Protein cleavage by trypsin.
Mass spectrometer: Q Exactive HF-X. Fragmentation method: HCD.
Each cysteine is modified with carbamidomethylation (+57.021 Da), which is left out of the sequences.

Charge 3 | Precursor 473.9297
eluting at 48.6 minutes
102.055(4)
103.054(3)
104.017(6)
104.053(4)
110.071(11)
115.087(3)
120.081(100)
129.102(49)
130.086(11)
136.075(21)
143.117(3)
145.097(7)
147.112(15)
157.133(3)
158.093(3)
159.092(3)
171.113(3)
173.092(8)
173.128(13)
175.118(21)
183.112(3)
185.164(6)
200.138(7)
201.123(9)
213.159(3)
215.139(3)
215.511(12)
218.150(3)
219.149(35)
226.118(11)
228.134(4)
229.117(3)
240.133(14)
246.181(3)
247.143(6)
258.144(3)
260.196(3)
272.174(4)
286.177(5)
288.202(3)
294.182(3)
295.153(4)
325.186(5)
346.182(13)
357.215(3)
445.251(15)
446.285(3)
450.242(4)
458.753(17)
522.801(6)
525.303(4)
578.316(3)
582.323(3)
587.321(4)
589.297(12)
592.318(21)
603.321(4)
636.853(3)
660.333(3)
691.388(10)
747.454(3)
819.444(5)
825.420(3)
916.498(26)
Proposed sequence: FVEKPQVFVGNR
ID confidence: 99%
Chemical formula: C66H102N18O17
Monoisotopic mass: 1418.7670 Da
Cleavages seen: 10 of 11
Order not shown by the fragments: G10-N11
Ion assignments: 175.118: y1 | 346.182: y3 | 445.251: y4 | 592.318: y5 | 691.388: y6 | 819.444: y7 | 916.498: y8 | 458.753: y8²⁺ | 522.801: y9²⁺ | 587.321: y10²⁺ | 636.853: y11²⁺ | 247.143: b2 | 158.093: y1-NH3 | 450.242: y8-NH3²⁺ | 578.316: y10-H2O²⁺ | 219.149: a2 | 200.138: QV-CO internal | 201.123: VE-CO internal | 226.118: PQ internal | 228.134: QV internal | 229.117: VE internal | 240.133: EK-H2O internal | 258.144: EK internal | 325.186: PQV internal | 357.215: VEK internal | 102.055: imm(E) | 120.081: imm(F)